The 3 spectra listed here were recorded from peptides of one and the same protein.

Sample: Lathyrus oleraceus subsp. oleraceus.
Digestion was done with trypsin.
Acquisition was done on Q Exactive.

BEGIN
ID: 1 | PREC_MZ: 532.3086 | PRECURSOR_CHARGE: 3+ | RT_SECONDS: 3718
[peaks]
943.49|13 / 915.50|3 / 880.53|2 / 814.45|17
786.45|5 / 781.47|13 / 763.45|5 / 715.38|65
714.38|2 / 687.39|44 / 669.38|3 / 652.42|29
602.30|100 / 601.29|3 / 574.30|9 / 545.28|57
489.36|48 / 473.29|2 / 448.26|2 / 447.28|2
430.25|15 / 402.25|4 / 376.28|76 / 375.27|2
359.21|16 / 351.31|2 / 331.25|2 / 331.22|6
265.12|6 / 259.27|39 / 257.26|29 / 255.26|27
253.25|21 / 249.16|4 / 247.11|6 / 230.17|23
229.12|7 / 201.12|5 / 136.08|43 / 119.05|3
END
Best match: [+229.1629]-EADGIVEYLK[+229.1629]
P(correct): 0.99
Matched peaks:
* 602.30 = b4
* 376.28 = y1
* 715.38 = b5
* 545.28 = b3
* 489.36 = y2
* 687.39 = a5
* 136.08 = Y immonium
* 652.42 = y3
* 230.17 = whole tag
* 814.45 = b6
* 359.21 = b1
* 430.25 = b2
* 943.49 = b7
* 781.47 = y4
* 574.30 = a4
* 229.12 = int(VE)
* 331.22 = a1
* 201.12 = int(VE-CO)
* 763.45 = y4-H2O
* 786.45 = a6
* 402.25 = a2
* 915.50 = a7
* 880.53 = y5

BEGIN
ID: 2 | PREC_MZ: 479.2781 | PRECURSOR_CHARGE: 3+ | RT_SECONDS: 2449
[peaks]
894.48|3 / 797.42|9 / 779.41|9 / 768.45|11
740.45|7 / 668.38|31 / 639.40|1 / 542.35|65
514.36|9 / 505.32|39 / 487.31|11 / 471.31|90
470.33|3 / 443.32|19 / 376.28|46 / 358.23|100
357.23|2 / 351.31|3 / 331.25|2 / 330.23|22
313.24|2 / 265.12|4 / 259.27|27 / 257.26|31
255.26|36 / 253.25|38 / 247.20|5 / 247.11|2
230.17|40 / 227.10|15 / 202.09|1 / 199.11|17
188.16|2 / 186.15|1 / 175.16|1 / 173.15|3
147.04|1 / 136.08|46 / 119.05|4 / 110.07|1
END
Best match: [+229.1629]-QLAPEYEK[+229.1629]
P(correct): 0.99
Matched peaks:
* 358.23 = b1
* 471.31 = b2
* 542.35 = b3
* 136.08 = Y immonium
* 376.28 = y1
* 230.17 = whole tag
* 505.32 = y2
* 668.38 = y3
* 330.23 = a1
* 443.32 = a2
* 199.11 = int(PE-CO)
* 227.10 = int(PE)
* 768.45 = b5
* 487.31 = y2-H2O
* 797.42 = y4
* 779.41 = y4-H2O
* 514.36 = a3
* 740.45 = a5
* 894.48 = y5
* 639.40 = b4

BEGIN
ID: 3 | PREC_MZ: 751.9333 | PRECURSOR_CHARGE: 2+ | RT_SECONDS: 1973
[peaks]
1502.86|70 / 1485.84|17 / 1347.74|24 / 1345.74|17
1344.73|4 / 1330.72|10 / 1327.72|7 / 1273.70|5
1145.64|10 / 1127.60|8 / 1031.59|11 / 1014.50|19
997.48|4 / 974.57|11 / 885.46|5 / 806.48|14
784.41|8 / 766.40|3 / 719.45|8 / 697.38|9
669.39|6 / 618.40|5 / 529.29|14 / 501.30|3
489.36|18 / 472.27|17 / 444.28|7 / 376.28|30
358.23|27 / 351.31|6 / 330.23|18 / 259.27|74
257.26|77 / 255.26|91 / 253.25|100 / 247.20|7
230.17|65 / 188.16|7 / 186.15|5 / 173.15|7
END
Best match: [+229.1629]-QNGPASTEIK[+229.1629]
P(correct): 0.99
Matched peaks:
* 1502.86 = precursor
* 230.17 = whole tag
* 376.28 = y1
* 358.23 = b1
* 1014.50 = b8
* 330.23 = a1
* 489.36 = y2
* 472.27 = b2
* 529.29 = b3
* 806.48 = y5
* 1031.59 = y8
* 974.57 = y7
* 1145.64 = y9
* 697.38 = b5
* 784.41 = b6
* 719.45 = y4
* 1127.60 = b9
* 444.28 = a2
* 669.39 = a5
* 885.46 = b7
* 618.40 = y3
* 997.48 = b8-NH3
* 501.30 = a3
* 766.40 = b6-H2O

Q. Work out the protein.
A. Protein disulfide-isomerase (KIW84_052612, A0A9D4WP68, Pisum sativum).

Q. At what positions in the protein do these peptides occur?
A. QLAPEYEK (65-72), EADGIVEYLK (129-138), QNGPASTEIK (140-149).

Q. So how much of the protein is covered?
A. The sequence coverage is 28 of 510 residues, equal to 5%.